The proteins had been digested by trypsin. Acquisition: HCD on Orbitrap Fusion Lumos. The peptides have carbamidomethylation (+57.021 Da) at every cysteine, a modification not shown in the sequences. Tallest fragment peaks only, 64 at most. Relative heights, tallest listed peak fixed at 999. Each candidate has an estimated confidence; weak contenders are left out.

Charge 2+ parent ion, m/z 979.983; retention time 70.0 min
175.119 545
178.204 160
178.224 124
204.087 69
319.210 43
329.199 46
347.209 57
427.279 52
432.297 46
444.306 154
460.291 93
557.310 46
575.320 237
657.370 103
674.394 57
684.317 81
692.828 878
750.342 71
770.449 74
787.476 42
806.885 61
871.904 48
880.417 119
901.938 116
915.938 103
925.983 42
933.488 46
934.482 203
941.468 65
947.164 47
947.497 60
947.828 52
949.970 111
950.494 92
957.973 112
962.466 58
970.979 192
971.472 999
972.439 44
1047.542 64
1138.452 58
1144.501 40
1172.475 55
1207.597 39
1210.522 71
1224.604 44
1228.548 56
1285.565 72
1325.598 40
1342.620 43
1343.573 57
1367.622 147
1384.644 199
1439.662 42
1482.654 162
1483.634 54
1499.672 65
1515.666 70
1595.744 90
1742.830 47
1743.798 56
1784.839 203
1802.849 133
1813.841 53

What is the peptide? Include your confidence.
KAFLDCCNYITELRR
How sure: 99%

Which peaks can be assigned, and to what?
175.12 y1
444.31 y3
674.39 y5
787.48 y6
1224.60 y9
1384.64 y10
692.83 y10(2+)
1499.67 y11
750.34 y11(2+)
806.89 y12(2+)
880.42 y13(2+)
915.94 y14(2+)
347.21 b3
460.29 b4
575.32 b5
1172.48 b9
1285.57 b10
1515.67 b12
1784.84 b14
427.28 y3-NH3
657.37 y5-NH3
770.45 y6-NH3
1047.54 y8-NH3
1207.60 y9-NH3
1367.62 y10-NH3
684.32 y10-NH3(2+)
1482.65 y11-NH3
1595.74 y12-NH3
871.90 y13-NH3(2+)
1813.84 y14-NH3
329.20 b3-H2O
557.31 b5-H2O
319.21 a3
432.30 a4
970.98 precursor-H2O(2+)
971.47 precursor-NH3(2+)